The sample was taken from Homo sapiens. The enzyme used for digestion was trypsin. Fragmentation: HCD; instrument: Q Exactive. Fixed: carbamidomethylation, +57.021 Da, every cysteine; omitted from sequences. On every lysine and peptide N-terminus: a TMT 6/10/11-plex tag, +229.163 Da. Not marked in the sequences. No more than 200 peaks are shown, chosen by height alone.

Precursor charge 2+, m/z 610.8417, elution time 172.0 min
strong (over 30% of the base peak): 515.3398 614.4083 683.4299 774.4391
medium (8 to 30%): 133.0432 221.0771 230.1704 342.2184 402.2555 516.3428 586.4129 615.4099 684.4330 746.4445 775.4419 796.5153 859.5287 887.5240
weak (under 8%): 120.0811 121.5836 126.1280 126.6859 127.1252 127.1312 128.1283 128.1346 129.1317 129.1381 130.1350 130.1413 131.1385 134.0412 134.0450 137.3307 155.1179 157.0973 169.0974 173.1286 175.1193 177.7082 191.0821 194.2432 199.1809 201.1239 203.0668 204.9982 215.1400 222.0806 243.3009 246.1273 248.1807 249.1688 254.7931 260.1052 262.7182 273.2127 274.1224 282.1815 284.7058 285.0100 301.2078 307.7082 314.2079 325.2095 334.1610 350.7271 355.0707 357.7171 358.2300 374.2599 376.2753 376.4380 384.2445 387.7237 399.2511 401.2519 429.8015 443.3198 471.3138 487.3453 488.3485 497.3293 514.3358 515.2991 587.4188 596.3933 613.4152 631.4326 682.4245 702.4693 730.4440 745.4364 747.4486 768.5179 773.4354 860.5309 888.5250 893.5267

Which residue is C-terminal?
Aspartate, written D.

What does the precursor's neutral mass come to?
1219.669 Da, the result of (m/z minus 1.00728) times 2.

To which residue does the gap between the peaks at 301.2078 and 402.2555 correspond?
A gap of 101.0477 fits threonine (T), residue mass 101.0477.

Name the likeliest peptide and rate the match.
ATLVCLISD 0.99

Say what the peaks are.
y2 = 221.0771, y3 = 334.1610, b1 = 301.2078, b2 = 402.2555, b3 = 515.3398, b4 = 614.4083, b5 = 774.4391, b6 = 887.5240, y2-18 = 203.0668, b2-18 = 384.2445, b3-18 = 497.3293, b4-18 = 596.3933, a1 = 273.2127, a2 = 374.2599, a3 = 487.3453, a4 = 586.4129, a5 = 746.4445, a6 = 859.5287, internal IS-28 = 173.1286, internal IS = 201.1239, internal TL = 215.1400, internal CL-28 = 246.1273, internal VC = 260.1052, internal CL = 274.1224, internal TLV = 314.2079, imm C(cam) = 133.0432, intact tag = 230.1704, reporter ion = 126.1280, reporter ion = 127.1252, reporter ion = 127.1312, reporter ion = 128.1283, reporter ion = 128.1346, reporter ion = 129.1317, reporter ion = 129.1381, reporter ion = 130.1350, reporter ion = 130.1413, reporter ion = 131.1385, imm C(cam)+i = 134.0450, y2+i = 222.0806, a3+i = 488.3485, b3+i = 516.3428, a4+i = 587.4188, b4+i = 615.4099, a5+i = 747.4486, b5+i = 775.4419, a6+i = 860.5309, b6+i = 888.5250

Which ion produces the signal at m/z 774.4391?
That's b5 at m/z 774.4391, in other words the first 5 residues (ATLVC), charge 1+.

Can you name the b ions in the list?
b1, b2, b3, b4, b5 and b6.

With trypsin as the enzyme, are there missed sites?
Zero missed sites.